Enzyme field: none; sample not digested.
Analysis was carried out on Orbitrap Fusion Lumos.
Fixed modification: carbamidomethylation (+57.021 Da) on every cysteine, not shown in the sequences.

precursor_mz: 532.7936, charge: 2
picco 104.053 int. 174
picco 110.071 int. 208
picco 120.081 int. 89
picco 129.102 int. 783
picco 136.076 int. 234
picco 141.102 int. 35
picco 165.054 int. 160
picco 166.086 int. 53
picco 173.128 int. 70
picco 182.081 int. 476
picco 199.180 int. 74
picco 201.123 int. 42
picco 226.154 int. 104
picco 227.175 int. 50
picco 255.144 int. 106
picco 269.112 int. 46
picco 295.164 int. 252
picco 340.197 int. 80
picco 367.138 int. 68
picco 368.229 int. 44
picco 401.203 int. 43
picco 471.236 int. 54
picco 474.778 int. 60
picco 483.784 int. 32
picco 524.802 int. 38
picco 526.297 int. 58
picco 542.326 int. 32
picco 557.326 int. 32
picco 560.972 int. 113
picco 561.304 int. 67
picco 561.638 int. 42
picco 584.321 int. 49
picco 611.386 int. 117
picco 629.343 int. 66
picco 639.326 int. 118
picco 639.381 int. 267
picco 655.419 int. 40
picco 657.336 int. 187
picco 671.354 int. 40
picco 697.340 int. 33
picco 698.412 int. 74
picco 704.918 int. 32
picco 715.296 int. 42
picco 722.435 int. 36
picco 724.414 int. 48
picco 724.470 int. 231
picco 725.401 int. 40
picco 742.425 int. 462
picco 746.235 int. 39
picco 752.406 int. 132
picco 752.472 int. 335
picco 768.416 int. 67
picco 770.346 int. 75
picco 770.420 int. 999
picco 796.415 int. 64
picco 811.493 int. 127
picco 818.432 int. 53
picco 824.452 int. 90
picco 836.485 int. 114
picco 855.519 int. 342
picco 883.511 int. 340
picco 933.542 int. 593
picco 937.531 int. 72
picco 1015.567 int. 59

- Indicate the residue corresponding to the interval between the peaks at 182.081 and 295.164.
  The match is leucine or isoleucine (L/I): gap 113.083, residue mass 113.084.

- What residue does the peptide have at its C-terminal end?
  Tyrosine, i.e. Y.

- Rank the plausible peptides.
  MPNKSVLLY, high

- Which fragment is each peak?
  immonium M (104.053); immonium Y (136.076); y(1) (182.081); internal LL-CO (199.180); internal LL (227.175); y(2) (295.164); internal PNK (340.197); b(4) (471.236); internal PNKSV (526.297); a(6) (629.343); b(6)-H2O (639.326); internal PNKSVL (639.381); b(6) (657.336); y(6) (722.435); a(7) (742.425); b(7)-H2O (752.406); b(7) (770.420); y(7) (836.485); b(8) (883.511); y(8) (933.542)